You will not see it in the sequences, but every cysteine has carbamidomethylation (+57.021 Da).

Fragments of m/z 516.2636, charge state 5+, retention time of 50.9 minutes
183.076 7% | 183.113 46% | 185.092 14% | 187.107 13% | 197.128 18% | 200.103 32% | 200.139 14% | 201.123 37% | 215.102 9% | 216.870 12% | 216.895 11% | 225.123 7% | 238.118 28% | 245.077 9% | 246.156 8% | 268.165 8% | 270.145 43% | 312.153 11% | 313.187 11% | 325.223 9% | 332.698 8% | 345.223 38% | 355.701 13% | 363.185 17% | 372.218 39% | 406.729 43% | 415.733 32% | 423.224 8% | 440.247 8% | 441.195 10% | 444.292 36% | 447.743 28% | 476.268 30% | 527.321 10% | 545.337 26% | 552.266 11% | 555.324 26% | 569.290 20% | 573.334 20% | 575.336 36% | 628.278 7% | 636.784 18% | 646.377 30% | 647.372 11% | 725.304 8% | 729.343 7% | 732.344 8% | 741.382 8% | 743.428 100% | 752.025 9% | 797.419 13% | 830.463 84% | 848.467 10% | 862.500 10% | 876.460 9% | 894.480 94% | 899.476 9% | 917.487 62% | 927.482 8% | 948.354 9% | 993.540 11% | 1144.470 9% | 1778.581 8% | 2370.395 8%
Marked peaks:
m/z 894.480: y8
m/z 345.223: y3
m/z 444.292: y4
m/z 447.743: y8^2+
m/z 555.324: y5-18
m/z 573.334: y5
m/z 569.290: b5
m/z 636.784: b10^2+
m/z 355.701: y6^2+
m/z 797.419: y7
m/z 993.540: y9
m/z 313.187: LAQ internal
m/z 552.266: b5-17
m/z 312.153: PVD internal
m/z 441.195: PVDE internal
m/z 876.460: y8-18
m/z 325.223: b3
m/z 440.247: b4
m/z 423.224: b4-17
m/z 732.344: b6
m/z 246.156: y2
m/z 628.278: b10-17^2+
Candidate: KPVDEYKDCHLAQVPSHT[Formyl]VVAR
ID confidence: 85%
Runners-up: -
Calculated monoisotopic mass: 2576.2806 Da
Precursor mass error: +0.4 ppm
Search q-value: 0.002
Protein: Serotransferrin (TF, P02787)
Order not shown by the fragments: K1-V3, K7-H10, L11-Q13, A21-R22

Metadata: The origin of the sample is Homo sapiens. Experimental condition: material: wound fluid; clinical group: fingertip amputation wound; treatment: silicone finger cap. The protease here was trypsin. MS instrument: Q Exactive HF.